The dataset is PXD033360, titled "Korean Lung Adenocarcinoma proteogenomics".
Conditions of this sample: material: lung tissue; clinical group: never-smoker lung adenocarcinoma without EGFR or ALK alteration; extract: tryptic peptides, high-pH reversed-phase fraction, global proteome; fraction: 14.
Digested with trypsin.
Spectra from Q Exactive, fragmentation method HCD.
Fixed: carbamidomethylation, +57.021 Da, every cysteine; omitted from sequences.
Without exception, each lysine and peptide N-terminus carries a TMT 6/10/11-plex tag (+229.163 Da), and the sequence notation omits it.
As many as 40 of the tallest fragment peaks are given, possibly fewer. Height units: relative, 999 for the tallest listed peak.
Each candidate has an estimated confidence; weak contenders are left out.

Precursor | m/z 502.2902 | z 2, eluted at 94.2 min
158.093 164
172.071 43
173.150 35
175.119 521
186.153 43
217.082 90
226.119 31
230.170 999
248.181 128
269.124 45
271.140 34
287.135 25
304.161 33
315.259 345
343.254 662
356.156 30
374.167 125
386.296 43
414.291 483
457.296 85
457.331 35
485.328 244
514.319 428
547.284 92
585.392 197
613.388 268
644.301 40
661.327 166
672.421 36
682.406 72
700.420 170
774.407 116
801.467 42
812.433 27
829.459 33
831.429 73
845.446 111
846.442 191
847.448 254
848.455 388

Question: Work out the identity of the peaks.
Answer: {"whole tag": 230.170, "b1+": 343.254, "y1+": 175.119, "b3+": 514.319, "a1+": 315.259, "b4+": 613.388, "a4+": 585.392, "b5+": 700.420, "y6+": 661.327, "y1-NH3+": 158.093, "y3-NH3+": 374.167, "y5+": 547.284, "internal SE": 217.082, "b2+": 457.296, "b5-H2O+": 682.406, "internal NG": 172.071, "a6+": 801.467, "y6-NH3+": 644.301, "a5+": 672.421, "internal NGV": 271.140, "y2+": 304.161, "b6+": 829.459, "b6-NH3+": 812.433, "y2-NH3+": 287.135}

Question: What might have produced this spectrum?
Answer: LNGVSER - 0.99

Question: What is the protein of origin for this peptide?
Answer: Secreted frizzled-related protein 2 (SFRP2, Q96HF1), residues 224 to 230.

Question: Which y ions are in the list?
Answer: y1, y2, y5 and y6.

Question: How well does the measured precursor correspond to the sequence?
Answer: That is an error of -0.3 ppm, since the calculated m/z is 502.2903.

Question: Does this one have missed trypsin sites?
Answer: Count: 0.